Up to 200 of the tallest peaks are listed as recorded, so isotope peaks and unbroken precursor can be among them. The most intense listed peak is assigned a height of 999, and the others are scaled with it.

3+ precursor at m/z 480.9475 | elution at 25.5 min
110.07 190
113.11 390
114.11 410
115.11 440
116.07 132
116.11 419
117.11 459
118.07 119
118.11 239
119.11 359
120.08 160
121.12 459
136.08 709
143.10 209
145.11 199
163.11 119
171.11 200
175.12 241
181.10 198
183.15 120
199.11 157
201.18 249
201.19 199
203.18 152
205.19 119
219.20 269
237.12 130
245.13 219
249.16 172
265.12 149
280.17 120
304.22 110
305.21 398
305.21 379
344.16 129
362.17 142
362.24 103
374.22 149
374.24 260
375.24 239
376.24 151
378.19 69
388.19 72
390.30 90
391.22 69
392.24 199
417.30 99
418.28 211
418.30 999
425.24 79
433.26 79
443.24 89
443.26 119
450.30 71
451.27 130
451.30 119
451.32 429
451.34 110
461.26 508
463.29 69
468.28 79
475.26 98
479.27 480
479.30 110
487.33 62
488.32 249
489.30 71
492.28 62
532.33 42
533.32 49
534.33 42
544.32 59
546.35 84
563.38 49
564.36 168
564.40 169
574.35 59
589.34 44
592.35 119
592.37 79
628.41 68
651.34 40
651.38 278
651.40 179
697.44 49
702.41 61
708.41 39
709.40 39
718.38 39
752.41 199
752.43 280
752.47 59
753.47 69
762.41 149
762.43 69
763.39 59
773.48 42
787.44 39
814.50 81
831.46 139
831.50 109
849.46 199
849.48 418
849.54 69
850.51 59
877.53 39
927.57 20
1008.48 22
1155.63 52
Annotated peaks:
m/z 175.12: y1 +R
m/z 375.24: y3 +IS
m/z 488.32: y4 +L
m/z 651.38: y5 +Y
m/z 752.43: y6 +T
m/z 849.48: y7 +P
m/z 425.24: y7++
m/z 392.24: b1 +(+304.21)-S
m/z 479.27: b2 +S
m/z 592.37: b3 +I
m/z 245.13: y2-NH3
m/z 831.46: y7-H2O
m/z 461.26: b2-H2O
m/z 574.35: b3-H2O
m/z 451.27: a2
m/z 564.36: a3
m/z 475.26: parent-NH3+++
m/z 344.16: int PTY-H2O
m/z 362.17: int PTY
m/z 136.08: immonium Y
m/z 305.21: intact tag
m/z 113.11: reporter
m/z 114.11: reporter
m/z 115.11: reporter
m/z 116.11: reporter
m/z 117.11: reporter
m/z 118.11: reporter
m/z 119.11: reporter
m/z 121.12: reporter
Suggested sequence: (+304.21)-SSIPTYLISR
Confidence: 0.99
Modifications: an iTRAQ 8-plex tag on the N-terminus; Calculated mass: 1439.8291 Da; Precursor mass error: -5.8 ppm; Precursor neutral mass: 1439.821 Da

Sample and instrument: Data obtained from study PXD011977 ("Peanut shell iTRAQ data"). Origin (species): Arachis hypogaea. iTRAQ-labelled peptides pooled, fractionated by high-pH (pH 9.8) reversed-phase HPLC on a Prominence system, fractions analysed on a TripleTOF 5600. Recorded for this sample: run type: fraction series; material: shell; extract: high-pH reversed-phase peptide fraction; itraq channels: mixed treatment conditions. Protease: trypsin. The spectra were recorded on TripleTOF 5600.